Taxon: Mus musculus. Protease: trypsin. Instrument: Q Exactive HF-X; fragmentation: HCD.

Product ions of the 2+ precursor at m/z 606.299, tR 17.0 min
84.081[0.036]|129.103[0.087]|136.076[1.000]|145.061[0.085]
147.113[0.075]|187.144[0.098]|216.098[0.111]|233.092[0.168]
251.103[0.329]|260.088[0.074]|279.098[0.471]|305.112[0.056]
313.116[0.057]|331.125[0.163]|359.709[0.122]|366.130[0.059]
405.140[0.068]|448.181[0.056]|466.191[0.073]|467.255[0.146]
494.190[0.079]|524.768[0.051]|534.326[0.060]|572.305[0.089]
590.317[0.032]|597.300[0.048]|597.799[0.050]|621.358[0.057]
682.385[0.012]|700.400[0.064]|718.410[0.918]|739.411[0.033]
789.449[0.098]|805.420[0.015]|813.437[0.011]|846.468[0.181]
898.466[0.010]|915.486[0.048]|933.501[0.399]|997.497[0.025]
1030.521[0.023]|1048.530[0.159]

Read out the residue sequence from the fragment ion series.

The neutral mass calculated from the precursor m/z 606.299 and charge 2+ is 1210.583 Da.

With water plus a proton (19.018) as the starting point, the y ladder from the C-terminus reads:
y1 147.113: +128.095 = K
y? 534.326: +387.213 = a gap, left open
y? 621.358: +87.032 = S
y? 718.410: +97.052 = P
y? 789.449: +71.039 = A
y? 846.468: +57.019 = G
y? 933.501: +87.033 = S
y? 1048.530: +115.029 = D
Whole peptide (MH+) minus the last y ion: 163.06 = Y

We read the b series from the N-terminus, starting from a proton (1.007):
b2 279.098: +278.091 = maybe D + Y, or F + M, or M + M(+15.99); order not shown
b3 366.130: +87.032 = S
b? 494.190: +128.060 = maybe Q, or A + G; order not shown

Reading, N- to C-terminus: YDSGAPS<387.213>K (unresolved stretches are given as masses).

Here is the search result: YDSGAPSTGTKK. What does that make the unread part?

387.213: TGTK, 387.212 by calculation
Total: 1210.583 Da calculated, 1210.583 Da from the precursor.

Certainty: confident
Peaks accounted for:
m/z 84.08: imm(K-NH3)
m/z 129.10: y1-H2O
m/z 136.08: imm(Y)
m/z 145.06: internal SG
m/z 147.11: y1
m/z 216.10: internal SGA
m/z 251.10: a2
m/z 260.09: internal DSG
m/z 279.10: b2
m/z 331.13: internal DSGA
m/z 359.71: y7++
m/z 366.13: b3
m/z 405.14: b4-H2O
m/z 466.19: a5
m/z 467.26: y10++
m/z 494.19: b5
m/z 524.77: y11++
m/z 534.33: y5
m/z 572.31: internal PSTGTK
m/z 597.30: parent-H2O++
m/z 597.80: parent-H2O++ iso1
m/z 621.36: y6
m/z 700.40: y7-H2O
m/z 718.41: y7
m/z 789.45: y8
m/z 846.47: y9
m/z 915.49: y10-H2O
m/z 933.50: y10
m/z 1030.52: y11-H2O
m/z 1048.53: y11